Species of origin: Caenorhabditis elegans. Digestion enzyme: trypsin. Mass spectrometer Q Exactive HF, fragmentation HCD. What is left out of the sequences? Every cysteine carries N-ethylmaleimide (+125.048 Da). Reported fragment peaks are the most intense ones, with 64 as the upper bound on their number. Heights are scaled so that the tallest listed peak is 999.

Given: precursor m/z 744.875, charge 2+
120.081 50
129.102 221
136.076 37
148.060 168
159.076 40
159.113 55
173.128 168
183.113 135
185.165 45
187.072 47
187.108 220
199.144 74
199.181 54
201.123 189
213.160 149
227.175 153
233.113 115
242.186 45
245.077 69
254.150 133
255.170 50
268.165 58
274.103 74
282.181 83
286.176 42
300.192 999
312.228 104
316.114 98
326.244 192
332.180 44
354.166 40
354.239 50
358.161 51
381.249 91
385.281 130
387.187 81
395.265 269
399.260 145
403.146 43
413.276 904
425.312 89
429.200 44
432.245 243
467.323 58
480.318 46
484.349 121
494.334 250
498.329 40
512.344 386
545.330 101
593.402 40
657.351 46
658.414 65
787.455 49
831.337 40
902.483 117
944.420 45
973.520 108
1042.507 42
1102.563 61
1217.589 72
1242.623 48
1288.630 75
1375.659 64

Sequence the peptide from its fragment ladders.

In neutral form, the 2+ precursor at m/z 744.875 has a mass of 1487.735 Da.

y series, read from the C-terminus, starting from water plus a proton (19.018):
y1 148.060: +129.042 = E
y ion 432.245: +284.185 = maybe K + R; order not shown
y ion 545.330: +113.085 = L/I
y ion 658.414: +113.084 = L/I
y ion 787.455: +129.041 = E
y ion 902.483: +115.028 = D
y ion 973.520: +71.037 = A
y ion 1102.563: +129.043 = E
y ion 1217.589: +115.026 = D
y ion 1288.630: +71.041 = A
y ion 1375.659: +87.029 = S
Delta (MH+ - last y): 113.08 = L/I

From a start of one proton (1.007), the b ions read from the N-terminal end:
b2 201.123: +200.116 = maybe L/I + S, or T + V; order not shown
b ion 387.187: +186.064 = maybe W, or A + D, or E + G; order not shown
b ion 831.337: +444.150 = residues not identified by this step
b ion 944.420: +113.083 = L/I
b ion 1242.623: +298.203 = residues not identified by this step
Delta (MH+ - H2O - last b): 228.11 = maybe D + L/I, or E + V, or M + P; order not shown

The complement of y 432.245 lies 185.12 from b 1242.623: maybe G + K; order not shown
The complement of y 148.060 lies 99.07 from b 1242.623: V

What the steps support is LSADEADELL{185.12}VE; they leave the rest open. Each L may be isoleucine.

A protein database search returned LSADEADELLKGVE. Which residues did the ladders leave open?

185.12 = KG (calculated 185.116)
Whole peptide: calculated 1487.736 Da, measured 1487.735.

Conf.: 99%
Fragment ions:
432.245 → y4
201.123 → b2
173.128 → a2
148.060 → y1
183.113 → b2-H2O
254.150 → b3-H2O
902.483 → y8
973.520 → y9
545.330 → y5
316.114 → internal ADE
387.187 → b4
1288.630 → y12
274.103 → internal SAD
1217.589 → y11
658.414 → y6
1375.659 → y13
1102.563 → y10
358.161 → internal DEL
787.455 → y7
1242.623 → b12
944.420 → b9
429.200 → internal ADEL
403.146 → internal SADE
831.337 → b8